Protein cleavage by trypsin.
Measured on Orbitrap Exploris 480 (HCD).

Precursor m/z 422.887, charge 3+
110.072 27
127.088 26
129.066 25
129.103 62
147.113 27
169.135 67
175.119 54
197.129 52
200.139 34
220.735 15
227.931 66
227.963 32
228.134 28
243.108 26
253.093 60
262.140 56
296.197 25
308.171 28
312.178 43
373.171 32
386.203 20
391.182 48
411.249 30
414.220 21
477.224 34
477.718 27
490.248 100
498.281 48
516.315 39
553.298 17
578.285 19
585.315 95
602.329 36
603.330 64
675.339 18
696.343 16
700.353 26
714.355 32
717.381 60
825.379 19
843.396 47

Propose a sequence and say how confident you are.
1. PVVQEESSVHR 0.99

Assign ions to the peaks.
imm. H: 110.072
a2: 169.135
y1: 175.119
b2: 197.129
b3: 296.197
y2: 312.178
y3: 411.249
y8-H2O²⁺: 477.224
y8-NH3²⁺: 477.718
y4: 498.281
b5: 553.298
y5: 585.315
y6-H2O: 696.343
y6: 714.355
y7-H2O: 825.379
y7: 843.396

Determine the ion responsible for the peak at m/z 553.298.
At m/z 553.298: b5, corresponding to the first 5 residues (PVVQE), charge 1+.

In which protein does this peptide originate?
PHD finger protein 24 isoform X1 (Phf24, A0AAX6SCK2, Heterocephalus glaber), residues 66 to 76 (shared; other genes: 1).

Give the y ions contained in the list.
y1, y2, y3, y4, y5, y6 and y7.